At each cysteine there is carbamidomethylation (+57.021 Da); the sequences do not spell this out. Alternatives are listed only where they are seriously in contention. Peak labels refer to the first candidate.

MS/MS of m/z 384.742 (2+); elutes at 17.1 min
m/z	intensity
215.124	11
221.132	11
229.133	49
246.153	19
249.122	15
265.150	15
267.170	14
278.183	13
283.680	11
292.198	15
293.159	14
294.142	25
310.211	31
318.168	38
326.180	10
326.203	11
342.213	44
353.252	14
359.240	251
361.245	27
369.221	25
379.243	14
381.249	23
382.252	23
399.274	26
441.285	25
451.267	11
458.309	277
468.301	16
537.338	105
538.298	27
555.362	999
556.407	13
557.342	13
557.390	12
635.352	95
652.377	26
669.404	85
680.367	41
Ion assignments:
555.362 → y5
458.309 → y4
359.240 → y3
669.404 → y6
342.213 → y3-NH3
310.211 → internal PVL
652.377 → y6-NH3
441.285 → y4-NH3
294.142 → b3-NH3
381.249 → internal PVLA
246.153 → y2
293.159 → b3-H2O
278.183 → y5++
First choice: VNPVLAR
Assignment confidence: 99%
Lower-ranked matches: none found
PTMs: none | Molecular formula: C34H61N11O9 | Calculated monoisotopic mass: 767.4654 Da | Explained intensity: 73% | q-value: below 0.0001 | Source protein: Citrate synthase (gltA, Q57CZ1) | Protein positions: 212-218 | Taxon: Brucella abortus

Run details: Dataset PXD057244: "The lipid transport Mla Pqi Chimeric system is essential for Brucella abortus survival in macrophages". The material is from Brucella abortus. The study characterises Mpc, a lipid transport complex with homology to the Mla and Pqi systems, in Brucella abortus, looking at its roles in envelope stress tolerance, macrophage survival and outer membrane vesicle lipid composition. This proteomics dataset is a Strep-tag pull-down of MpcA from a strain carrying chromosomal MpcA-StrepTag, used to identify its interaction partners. Conditions of this sample: material: cell lysate; extract: Strep-tag affinity pull-down of MpcA (MagStrep XT beads). The peptides come from proteins digested with trypsin. Instrument used: timsTOF Pro.